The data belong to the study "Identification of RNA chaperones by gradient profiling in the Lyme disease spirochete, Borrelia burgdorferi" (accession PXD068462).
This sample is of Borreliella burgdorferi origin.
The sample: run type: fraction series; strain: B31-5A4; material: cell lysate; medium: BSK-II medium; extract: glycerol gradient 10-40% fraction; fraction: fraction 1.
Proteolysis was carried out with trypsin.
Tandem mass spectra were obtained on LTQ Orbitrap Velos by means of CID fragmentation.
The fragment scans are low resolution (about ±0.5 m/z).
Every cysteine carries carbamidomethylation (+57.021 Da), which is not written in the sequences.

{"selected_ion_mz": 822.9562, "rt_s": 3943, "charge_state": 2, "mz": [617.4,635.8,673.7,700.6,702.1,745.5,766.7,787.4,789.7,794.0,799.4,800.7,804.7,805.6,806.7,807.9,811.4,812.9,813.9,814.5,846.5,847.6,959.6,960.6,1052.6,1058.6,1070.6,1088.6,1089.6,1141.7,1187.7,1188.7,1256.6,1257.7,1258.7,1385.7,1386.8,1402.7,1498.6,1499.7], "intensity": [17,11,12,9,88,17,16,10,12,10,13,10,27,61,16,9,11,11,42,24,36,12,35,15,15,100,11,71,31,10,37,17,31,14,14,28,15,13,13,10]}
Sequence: LEGSAVEITKLDEIK (low) or LEGSAVEITKLDELK (low)
Leucine and isoleucine cannot be told apart here.
Peaks accounted for, assuming the first: 617.4 y5 | 745.5 y6 | 846.5 y7 | 959.6 y8 | 1088.6 y9 | 1187.7 y10 | 1258.7 y11 | 1402.7 y13 | 702.1 y13++ | 799.4 b8 | 1141.7 b11 | 1256.6 b12 | 1385.7 b13 | 1498.6 b14 | 1070.6 y9-H2O | 813.9 precursor-H2O++ | 847.6 y7 isotope | 960.6 y8 isotope | 1089.6 y9 isotope | 1188.7 y10 isotope | 1257.7 b12 isotope | 1386.8 b13 isotope | 1499.7 b14 isotope